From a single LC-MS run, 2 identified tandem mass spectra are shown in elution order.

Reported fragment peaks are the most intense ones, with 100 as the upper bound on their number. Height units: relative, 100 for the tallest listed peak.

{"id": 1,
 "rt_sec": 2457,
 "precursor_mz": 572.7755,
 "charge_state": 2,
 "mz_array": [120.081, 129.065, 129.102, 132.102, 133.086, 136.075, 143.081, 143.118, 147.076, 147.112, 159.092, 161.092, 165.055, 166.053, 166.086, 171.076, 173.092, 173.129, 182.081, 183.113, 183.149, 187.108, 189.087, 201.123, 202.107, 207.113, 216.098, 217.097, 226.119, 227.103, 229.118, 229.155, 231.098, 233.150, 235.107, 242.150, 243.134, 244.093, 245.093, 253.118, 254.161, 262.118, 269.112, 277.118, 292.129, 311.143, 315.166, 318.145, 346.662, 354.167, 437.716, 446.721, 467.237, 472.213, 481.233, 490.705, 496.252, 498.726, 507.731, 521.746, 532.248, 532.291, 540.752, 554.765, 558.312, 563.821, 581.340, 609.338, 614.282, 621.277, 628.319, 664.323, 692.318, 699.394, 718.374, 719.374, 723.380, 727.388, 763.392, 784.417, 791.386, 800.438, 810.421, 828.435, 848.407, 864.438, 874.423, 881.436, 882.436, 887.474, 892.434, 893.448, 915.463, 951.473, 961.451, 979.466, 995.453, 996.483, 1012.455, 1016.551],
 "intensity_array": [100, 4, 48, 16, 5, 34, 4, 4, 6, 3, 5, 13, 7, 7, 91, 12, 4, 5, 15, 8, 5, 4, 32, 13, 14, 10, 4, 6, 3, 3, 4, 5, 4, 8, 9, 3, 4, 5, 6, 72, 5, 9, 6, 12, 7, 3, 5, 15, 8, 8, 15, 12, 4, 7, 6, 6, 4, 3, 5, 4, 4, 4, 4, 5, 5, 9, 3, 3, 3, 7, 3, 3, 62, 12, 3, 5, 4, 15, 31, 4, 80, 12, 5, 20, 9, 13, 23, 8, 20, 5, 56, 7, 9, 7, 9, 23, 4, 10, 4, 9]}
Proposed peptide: RPM[+15.9949]YGAVTSF (95%)
Elemental formula: C51H77N13O15S
Protein match: F-box only protein 4 (FBXO4, Q9UKT5)
Taxon: Homo sapiens
Assigned peaks: imm F (120.081) | int(GA) (129.065) | imm Y (136.075) | int(TS-CO) (161.092) | y1 (166.086) | int(TS-H2O) (171.076) | int(VT-CO) (173.129) | int(VT-H2O) (183.113) | int(TS) (189.087) | int(VT) (201.123) | y2-H2O (235.107) | int(PM[+15.9949]) (245.093) | y2 (253.118) | b2 (254.161) | int(YGA) (292.129) | b5^2 (311.143) | b6^2 (346.662) | y3 (354.167) | b8-H2O^2 (437.716) | b8^2 (446.721) | b9-H2O^2 (481.233) | b5 (621.277) | b6-CH4SO (628.319) | a6 (664.323) | b6 (692.318) | b7-CH4SO (727.388) | a7 (763.392) | b7 (791.386) | b8-CH4SO (828.435) | a8 (864.438) | b8-H2O (874.423) | b8 (892.434) | b9-CH4SO (915.463) | a9 (951.473) | b9-H2O (961.451) | b9 (979.466)

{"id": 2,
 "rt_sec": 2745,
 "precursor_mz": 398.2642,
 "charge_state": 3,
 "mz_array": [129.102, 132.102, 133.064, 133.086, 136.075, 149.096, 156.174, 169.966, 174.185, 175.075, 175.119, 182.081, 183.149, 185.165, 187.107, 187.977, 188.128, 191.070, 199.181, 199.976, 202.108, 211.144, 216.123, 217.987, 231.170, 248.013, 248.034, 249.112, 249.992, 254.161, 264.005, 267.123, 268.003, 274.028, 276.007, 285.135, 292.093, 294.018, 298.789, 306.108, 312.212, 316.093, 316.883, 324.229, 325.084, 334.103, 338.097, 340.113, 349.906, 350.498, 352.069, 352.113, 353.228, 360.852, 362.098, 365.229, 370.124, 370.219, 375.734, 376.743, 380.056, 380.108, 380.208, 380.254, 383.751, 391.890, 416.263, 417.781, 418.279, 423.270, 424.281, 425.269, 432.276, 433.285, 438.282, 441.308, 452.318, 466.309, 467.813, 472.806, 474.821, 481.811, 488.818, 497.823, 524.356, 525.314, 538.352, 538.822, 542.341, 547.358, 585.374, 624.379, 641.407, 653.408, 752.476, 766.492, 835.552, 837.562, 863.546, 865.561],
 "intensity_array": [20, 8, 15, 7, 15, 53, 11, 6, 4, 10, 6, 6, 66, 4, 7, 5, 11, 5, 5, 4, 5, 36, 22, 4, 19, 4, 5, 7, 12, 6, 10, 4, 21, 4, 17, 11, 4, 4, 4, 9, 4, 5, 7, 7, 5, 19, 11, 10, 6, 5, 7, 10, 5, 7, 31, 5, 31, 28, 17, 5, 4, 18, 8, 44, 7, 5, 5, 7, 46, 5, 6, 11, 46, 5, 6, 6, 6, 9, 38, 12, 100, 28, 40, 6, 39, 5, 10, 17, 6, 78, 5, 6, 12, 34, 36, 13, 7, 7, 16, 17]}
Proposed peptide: VPRIASKPIIV (98%)
Elemental formula: C56H101N15O13
Protein match: Phosphatidylinositol-3,5-bisphosphate 3-phosphatase MTMR6 (MTMR6, Q9Y217)
Taxon: Homo sapiens
Assigned peaks: y2 (231.170) | b3 (353.228) | b7^2 (376.743) | b8-H2O^2 (416.263) | b8^2 (425.269) | y4 (441.308) | b4 (466.309) | b9-H2O^2 (472.806) | b9^2 (481.811) | b10^2 (538.352) | y10^2 (547.358) | b6 (624.379) | b7 (752.476)

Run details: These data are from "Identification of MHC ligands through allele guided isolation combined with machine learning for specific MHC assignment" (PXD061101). Derived from Homo sapiens. Take into account that no protease digestion was applied to these peptides. Note that the data were acquired on Q Exactive with HCD fragmentation.